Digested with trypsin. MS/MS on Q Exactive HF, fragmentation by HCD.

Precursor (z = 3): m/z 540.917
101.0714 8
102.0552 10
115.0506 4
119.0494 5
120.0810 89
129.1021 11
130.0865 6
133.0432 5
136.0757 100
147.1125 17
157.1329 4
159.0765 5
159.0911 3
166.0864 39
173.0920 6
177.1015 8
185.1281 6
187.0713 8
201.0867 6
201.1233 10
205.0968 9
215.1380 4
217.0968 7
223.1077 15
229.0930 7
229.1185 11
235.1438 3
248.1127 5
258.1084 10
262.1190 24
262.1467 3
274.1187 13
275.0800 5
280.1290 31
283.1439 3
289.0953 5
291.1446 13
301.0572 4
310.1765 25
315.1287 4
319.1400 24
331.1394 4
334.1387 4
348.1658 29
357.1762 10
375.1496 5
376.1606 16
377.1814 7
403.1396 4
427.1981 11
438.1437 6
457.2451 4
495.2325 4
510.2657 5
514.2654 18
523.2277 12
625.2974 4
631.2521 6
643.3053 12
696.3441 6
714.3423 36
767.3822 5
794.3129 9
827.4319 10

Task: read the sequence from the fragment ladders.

Precursor record: m/z 540.917 | charge 3+ | neutral mass 1619.729 Da.

Stepping through the y ions from the C-terminus, beginning from water plus a proton (19.018):
y1 147.1125: +128.0947 = K
y2 310.1765: +163.0640 = Y
y3 457.2451: +147.0686 = F
y4 514.2654: +57.0203 = G
y5 643.3053: +129.0399 = E
y6 714.3423: +71.0370 = A
y7 827.4319: +113.0896 = L/I
Remainder from the last y ion to MH+: 793.30 = an open gap

Reading from the N-terminal end, the b series starts at a proton (1.007):
b2 229.1185: +228.1112 = a mass that would fit D + L/I, or E + V, or M + P
b3 357.1762: +128.0577 = Q
b5 631.2521: +274.0759 = a mass that would fit C(+57.02) + N
b6 794.3129: +163.0608 = Y

Result: {228.1112}Q{274.0759}YLAEGFYK, incomplete where a mass is shown. Each L may be isoleucine.

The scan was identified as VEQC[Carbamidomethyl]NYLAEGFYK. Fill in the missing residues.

- VE: calculated 228.111, observed 228.1112
- C[Carbamidomethyl]N: calculated 274.074, observed 274.0759
The whole peptide comes to 1619.729 Da, against 1619.729 measured.

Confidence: 0.99
Peaks accounted for: 101.0714 imm. Q; 102.0552 imm. E; 120.0810 imm. F; 129.1021 y1-H2O; 130.0865 y1-NH3; 133.0432 imm. C(cam); 136.0757 imm. Y; 147.1125 y1; 157.1329 int LA-CO; 159.0765 int EG-CO; 173.0920 int AE-CO; 177.1015 int GF-CO; 185.1281 int LA; 187.0713 int EG; 201.0867 int AE; 201.1233 a2; 205.0968 int GF; 229.1185 b2; 258.1084 int EQ; 275.0800 int C[Carbamidomethyl]N; 289.0953 int QC[Carbamidomethyl]; 310.1765 y2; 334.1387 int EGF; 357.1762 b3; 403.1396 int QC[Carbamidomethyl]N; 438.1437 int C[Carbamidomethyl]NY; 457.2451 y3; 514.2654 y4; 625.2974 y5-H2O; 631.2521 b5; 643.3053 y5; 696.3441 y6-H2O; 714.3423 y6; 794.3129 b6; 827.4319 y7